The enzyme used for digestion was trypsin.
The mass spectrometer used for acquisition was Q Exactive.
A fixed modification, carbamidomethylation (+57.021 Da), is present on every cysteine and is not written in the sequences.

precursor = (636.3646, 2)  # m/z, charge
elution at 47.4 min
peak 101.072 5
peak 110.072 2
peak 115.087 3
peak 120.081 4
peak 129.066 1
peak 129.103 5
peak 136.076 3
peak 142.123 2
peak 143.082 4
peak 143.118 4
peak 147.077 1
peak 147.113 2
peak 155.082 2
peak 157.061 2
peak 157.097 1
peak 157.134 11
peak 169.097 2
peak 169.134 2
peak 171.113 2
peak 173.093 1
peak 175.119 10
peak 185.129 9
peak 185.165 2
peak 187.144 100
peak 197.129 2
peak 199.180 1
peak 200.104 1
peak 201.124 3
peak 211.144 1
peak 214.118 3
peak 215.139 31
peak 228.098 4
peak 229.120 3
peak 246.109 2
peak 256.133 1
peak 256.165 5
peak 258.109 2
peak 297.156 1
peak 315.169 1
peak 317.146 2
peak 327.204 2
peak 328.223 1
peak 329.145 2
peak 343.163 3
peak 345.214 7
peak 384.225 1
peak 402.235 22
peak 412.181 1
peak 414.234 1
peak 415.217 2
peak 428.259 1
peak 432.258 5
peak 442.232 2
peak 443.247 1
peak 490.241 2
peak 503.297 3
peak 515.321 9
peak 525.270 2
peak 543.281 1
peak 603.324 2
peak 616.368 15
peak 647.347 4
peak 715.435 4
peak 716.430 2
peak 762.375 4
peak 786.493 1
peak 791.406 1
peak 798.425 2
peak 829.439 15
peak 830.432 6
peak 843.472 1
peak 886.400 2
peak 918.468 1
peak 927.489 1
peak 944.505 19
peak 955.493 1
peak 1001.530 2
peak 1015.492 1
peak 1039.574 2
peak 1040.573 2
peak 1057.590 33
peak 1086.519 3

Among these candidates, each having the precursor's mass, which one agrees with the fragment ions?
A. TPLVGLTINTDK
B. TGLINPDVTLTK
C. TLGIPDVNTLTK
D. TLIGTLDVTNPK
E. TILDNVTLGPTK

Option: E; peptide: TILDNVTLGPTK.

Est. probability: 99%
Interpreted peaks:
| m/z | ion |
|---|---|
| 187.144 | a2 |
| 1057.590 | y10 |
| 215.139 | b2 |
| 402.235 | y4 |
| 944.505 | y9 |
| 616.368 | y6 |
| 515.321 | y5 |
| 345.214 | y3 |
| 129.103 | y1-H2O |
| 715.435 | y7 |
| 143.118 | internal LG-CO |
| 343.163 | internal LDN |
| 214.118 | internal NV |
| 201.124 | internal VT |
| 229.120 | internal LD |
| 327.204 | y3-H2O |
| 147.113 | y1 |
| 1040.573 | y10-H2O 13C |
| 1039.574 | y10-H2O |
| 155.082 | internal GP |
| 171.113 | internal LG |
| 197.129 | b2-H2O |
| 329.145 | internal DNV |
| 442.232 | internal LDNV |
| 384.225 | y4-H2O |
| 328.223 | b3 |
| 315.169 | internal NVT |
| 297.156 | internal NVT-H2O |
| 443.247 | b4 |